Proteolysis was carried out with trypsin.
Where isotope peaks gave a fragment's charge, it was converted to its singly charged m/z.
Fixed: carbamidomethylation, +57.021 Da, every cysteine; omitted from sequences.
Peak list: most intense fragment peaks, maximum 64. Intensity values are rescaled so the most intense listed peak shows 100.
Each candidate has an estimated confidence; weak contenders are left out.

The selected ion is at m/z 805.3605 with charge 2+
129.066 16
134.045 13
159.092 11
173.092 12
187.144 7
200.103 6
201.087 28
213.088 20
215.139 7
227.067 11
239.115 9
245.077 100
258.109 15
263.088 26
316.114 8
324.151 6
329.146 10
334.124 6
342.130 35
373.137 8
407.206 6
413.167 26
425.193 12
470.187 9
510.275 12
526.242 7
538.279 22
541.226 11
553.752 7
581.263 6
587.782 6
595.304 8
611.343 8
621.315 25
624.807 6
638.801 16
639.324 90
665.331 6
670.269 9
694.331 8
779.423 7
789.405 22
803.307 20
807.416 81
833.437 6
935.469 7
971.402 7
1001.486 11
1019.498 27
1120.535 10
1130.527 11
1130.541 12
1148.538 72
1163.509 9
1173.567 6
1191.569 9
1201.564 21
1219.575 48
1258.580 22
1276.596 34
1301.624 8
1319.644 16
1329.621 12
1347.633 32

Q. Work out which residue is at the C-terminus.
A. Aspartate, symbol D.

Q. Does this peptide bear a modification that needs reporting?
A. The answer is no.

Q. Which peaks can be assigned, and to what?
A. 134.045 y1 +D, 263.088 y2 +E, 334.124 y3 +A, 803.307 y8, 971.402 y10 +PA, 215.139 b2 +LT, 538.279 b4 +WH, 639.324 b5 +T, 807.416 b7 +PA, 1019.498 b9 +PD, 1148.538 b10 +E, 1219.575 b11 +A, 1276.596 b12 +G, 638.801 b12^2, 1347.633 b13 +A, 245.077 y2-H2O, 316.114 y3-H2O, 373.137 y4-H2O, 621.315 b5-H2O, 789.405 b7-H2O, 1001.486 b9-H2O, 1130.527 b10-H2O, 1201.564 b11-H2O, 1258.580 b12-H2O, 1329.621 b13-H2O, 187.144 a2, 779.423 a7, 1319.644 a13, 129.066 internal AG, 173.092 internal EA-CO, 200.103 internal AGA, 201.087 internal EA, 213.088 internal PD, 239.115 internal HT, 258.109 internal EAG, 329.146 internal EAGA, 342.130 internal PDE, 407.206 internal HTPA, 413.167 internal APDE, 425.193 internal TWH, 470.187 internal PDEAG, 526.242 internal TWHT, 541.226 internal PDEAGA, 159.092 imm W

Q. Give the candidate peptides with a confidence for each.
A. LTWHTPAPDEAGAED [99%]

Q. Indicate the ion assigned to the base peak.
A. m/z 245.077 = y2-H2O; the last 2 residues (ED), charge 1+ after loss of water.

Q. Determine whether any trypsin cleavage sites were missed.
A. No, none.